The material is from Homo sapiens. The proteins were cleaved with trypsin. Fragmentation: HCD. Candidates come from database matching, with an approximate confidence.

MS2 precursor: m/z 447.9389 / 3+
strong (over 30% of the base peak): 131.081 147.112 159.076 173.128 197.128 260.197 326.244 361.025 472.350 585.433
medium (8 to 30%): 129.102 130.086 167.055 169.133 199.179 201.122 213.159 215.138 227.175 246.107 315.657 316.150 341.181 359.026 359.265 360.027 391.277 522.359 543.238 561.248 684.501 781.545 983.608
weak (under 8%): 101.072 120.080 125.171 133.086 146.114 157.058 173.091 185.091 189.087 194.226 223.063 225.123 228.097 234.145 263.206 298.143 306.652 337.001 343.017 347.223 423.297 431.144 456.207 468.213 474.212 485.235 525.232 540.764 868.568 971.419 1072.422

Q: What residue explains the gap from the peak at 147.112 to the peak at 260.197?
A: The spacing comes out at 113.085. That corresponds to leucine or isoleucine (L/I), residue mass 113.084.

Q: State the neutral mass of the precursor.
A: Neutral mass: 1340.795 Da; formula: (m/z − 1.00728) × 3.

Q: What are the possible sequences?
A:
1. SASLDSPVLLVIK | 99%

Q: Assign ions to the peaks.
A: y_5 (585.433); a_2 (131.081); internal SL-CO (173.128); y_2 (260.197); y_1 (147.112); internal PV (197.128); internal VLL (326.244); y_4 (472.350); b_2 (159.076); y_6 (684.501); y_3 (359.265); y_1-H2O (129.102); y_7++ (391.277); y_1-NH3 (130.086); internal SLD (316.150); internal LL (227.175); b_6-H2O (543.238); b_6 (561.248); internal SL (201.122); y_9 (983.608); y_7 (781.545); b_3 (246.107); internal VL (213.159); internal PV-CO (169.133); internal PVLLV (522.359); internal LL-CO (199.179); b_4-H2O (341.181); internal PVLL (423.297); b_5-H2O (456.207); internal SP (185.091); b_5 (474.212); b_3-H2O (228.097)